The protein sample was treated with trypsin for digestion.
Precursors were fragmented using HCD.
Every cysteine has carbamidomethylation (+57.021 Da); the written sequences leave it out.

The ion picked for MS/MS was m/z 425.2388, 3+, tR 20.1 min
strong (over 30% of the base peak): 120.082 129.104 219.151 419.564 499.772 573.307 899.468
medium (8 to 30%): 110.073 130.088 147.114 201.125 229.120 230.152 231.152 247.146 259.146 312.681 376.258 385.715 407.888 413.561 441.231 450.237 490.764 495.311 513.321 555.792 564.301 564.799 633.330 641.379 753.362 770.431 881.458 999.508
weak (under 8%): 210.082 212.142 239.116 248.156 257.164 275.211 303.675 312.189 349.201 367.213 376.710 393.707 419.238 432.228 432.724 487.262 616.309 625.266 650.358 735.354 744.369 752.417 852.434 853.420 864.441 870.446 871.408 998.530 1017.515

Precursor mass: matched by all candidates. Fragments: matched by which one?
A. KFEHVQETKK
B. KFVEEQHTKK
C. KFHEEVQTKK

B fits best. Number of matched b and y ions: 8 for A, 15 for B and 8 for C.

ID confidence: very strong, 99%
Peak identities: 110.073 [immonium H], 120.082 [immonium F], 129.104 [y1-H2O], 130.088 [y1-NH3], 147.114 [y1], 201.125 [int VE-CO], 212.142 [int TK-H2O], 219.151 [int FV-CO], 229.120 [int VE], 230.152 [int TK], 239.116 [int HT], 247.146 [int FV], 248.156 [y4-H2O^2+], 257.164 [y4^2+], 259.146 [b2-NH3], 275.211 [y2], 312.189 [y5-H2O^2+], 312.681 [y5-NH3^2+], 349.201 [int HTK-H2O], 367.213 [int HTK], 376.258 [y3], 376.710 [y6-H2O^2+], 385.715 [y6^2+], 419.238 [precursor-H2O^3+], 419.564 [precursor-NH3^3+], 441.231 [y7-H2O^2+], 450.237 [y7^2+], 487.262 [b4-NH3], 490.764 [y8-H2O^2+], 495.311 [y4-H2O], 499.772 [y8^2+], 513.321 [y4], 555.792 [b9-NH3^2+], 564.301 [b9^2+], 564.799 [y9-NH3^2+], 573.307 [y9^2+], 616.309 [b5-NH3], 633.330 [b5], 641.379 [y5], 744.369 [b6-NH3], 752.417 [y6-H2O], 881.458 [y7-H2O], 899.468 [y7], 998.530 [y8], 999.508 [b8]